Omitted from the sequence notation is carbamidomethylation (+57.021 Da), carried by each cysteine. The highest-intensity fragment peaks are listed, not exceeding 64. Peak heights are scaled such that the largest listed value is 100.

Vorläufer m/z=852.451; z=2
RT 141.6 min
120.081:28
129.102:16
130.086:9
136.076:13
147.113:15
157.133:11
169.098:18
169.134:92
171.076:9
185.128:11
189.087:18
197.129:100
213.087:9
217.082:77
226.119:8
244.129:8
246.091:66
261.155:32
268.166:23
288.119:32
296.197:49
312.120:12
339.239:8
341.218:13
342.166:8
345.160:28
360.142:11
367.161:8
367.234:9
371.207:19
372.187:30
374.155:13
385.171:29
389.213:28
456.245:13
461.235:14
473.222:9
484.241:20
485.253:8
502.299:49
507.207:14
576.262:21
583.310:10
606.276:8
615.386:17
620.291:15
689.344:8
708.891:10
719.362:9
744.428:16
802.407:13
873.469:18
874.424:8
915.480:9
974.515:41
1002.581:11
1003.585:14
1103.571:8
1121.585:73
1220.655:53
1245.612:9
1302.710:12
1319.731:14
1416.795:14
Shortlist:
#1 TDAPVVFTEEILQNK, firm, 99%
Modifications: none
Elemental formula: C76H122N18O26
Calculated mass: 1702.8778 Da
Cleavages seen: 13 of 14
Precursor neutral mass: 1702.887 Da
Order not shown by the fragments: T1-D2
Fragment annotation: 120.08 is immonium F | 129.10 is y1-18 | 130.09 is y1-17 | 147.11 is y1 | 169.10 is int(AP) | 169.13 is int(PV-28) | 189.09 is a2 | 197.13 is int(PV) | 217.08 is b2 | 244.13 is y2-17 | 261.16 is y2 | 268.17 is int(APV) | 288.12 is b3 | 296.20 is int(PVV) | 360.14 is int(TEE) | 367.16 is b4-18 | 367.23 is int(APVV) | 371.21 is y3-18 | 372.19 is y3-17 | 385.17 is b4 | 389.21 is y3 | 456.25 is a5 | 473.22 is int(TEEI) | 484.24 is b5 | 502.30 is y4 | 507.21 is int(FTEE) | 583.31 is b6 | 615.39 is y5 | 708.89 is y12(2+) | 744.43 is y6 | 873.47 is y7 | 974.52 is y8 | 1103.57 is y9-18 | 1121.59 is y9 | 1220.66 is y10 | 1319.73 is y11

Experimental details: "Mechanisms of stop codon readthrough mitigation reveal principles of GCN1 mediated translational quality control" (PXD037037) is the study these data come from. Species in the dataset: Caenorhabditis elegans and Homo sapiens. Enzymatic digestion was performed using trypsin. Instrument: Q Exactive HF, HCD.